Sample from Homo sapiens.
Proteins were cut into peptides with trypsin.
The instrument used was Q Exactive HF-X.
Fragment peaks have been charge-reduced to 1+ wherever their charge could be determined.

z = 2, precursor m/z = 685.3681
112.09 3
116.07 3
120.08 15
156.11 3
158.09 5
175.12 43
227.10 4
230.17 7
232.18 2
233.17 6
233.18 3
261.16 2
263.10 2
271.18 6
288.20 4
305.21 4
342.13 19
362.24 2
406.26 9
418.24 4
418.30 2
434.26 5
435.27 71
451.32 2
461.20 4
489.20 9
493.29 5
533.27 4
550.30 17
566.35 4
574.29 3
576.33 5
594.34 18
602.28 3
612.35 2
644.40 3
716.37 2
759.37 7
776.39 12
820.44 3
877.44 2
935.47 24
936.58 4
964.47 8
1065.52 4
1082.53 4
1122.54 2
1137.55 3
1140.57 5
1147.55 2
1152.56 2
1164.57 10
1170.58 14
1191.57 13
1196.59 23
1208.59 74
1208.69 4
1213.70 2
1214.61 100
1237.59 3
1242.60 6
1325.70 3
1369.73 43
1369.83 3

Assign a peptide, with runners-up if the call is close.
(tmtpro)-TSTPEDFIR
Confidence: secure

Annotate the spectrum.
175.12 y1 +R
288.20 y2 +I
435.27 y3 +F
550.30 y4 +D
776.39 y6 +PE
877.44 y7 +T
964.47 y8 +S
406.26 b1 +(tmtpro)-T
493.29 b2 +S
594.34 b3 +T
820.44 b5 +PE
935.47 b6 +D
1082.53 b7 +F
158.09 y1-NH3
271.18 y2-NH3
418.24 y3-NH3
533.27 y4-NH3
759.37 y6-NH3
576.33 b3-H2O
566.35 a3
1369.73 prec
342.13 PED internal
489.20 PEDF internal
602.28 PEDFI internal
112.09 imm R-NH3
120.08 imm F
305.21 cleaved tag

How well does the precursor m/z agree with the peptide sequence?
That is an error of +0.5 ppm, since the calculated m/z is 685.3678.

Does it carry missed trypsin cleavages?
There are none.

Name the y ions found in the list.
y1, y2, y3, y4, y6, y7 and y8.

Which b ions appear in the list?
b1, b2, b3, b5, b6 and b7.